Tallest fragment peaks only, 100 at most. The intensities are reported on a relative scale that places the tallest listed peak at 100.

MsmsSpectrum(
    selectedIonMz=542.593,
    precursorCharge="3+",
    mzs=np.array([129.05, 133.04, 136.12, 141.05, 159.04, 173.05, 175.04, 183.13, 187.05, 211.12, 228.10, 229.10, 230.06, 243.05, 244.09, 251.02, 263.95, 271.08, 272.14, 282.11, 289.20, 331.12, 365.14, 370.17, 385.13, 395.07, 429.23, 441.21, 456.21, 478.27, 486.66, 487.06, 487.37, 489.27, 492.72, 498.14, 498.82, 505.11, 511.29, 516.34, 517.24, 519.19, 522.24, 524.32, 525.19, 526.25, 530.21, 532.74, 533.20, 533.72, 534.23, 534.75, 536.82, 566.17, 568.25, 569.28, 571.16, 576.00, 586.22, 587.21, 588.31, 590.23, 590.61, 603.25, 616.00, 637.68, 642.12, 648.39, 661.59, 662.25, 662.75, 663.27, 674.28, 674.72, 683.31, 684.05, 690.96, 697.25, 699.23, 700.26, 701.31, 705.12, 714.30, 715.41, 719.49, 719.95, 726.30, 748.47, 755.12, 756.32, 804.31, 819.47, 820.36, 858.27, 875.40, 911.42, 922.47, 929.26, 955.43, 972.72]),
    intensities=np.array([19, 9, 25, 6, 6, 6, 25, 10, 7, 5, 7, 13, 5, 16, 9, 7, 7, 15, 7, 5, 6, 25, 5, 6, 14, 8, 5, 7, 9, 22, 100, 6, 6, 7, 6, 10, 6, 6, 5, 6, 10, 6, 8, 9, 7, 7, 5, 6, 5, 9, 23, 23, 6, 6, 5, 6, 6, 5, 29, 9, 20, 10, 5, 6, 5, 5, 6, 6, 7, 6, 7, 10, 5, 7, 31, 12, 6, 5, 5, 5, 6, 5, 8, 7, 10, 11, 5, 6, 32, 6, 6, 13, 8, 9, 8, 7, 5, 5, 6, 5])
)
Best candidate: GAAAAAAASGAAGGGGGGAGAGAP, probability 0.75
Measured neutral mass: 1624.757 Da
Ion assignments:
| m/z | ion |
|---|---|
| 129.05 | b2 |
| 187.05 | y2 |
| 271.08 | b4 |
| 456.21 | a7 |
| 478.27 | b14 2+ |
| 683.31 | b21-H2O 2+ |
| 699.23 | b10 |
| 955.43 | b14 |

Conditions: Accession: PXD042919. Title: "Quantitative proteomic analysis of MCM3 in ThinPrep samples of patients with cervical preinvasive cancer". Derived from Homo sapiens. Enzyme: trypsin. Fragment m/z values are accurate only to about 0.5.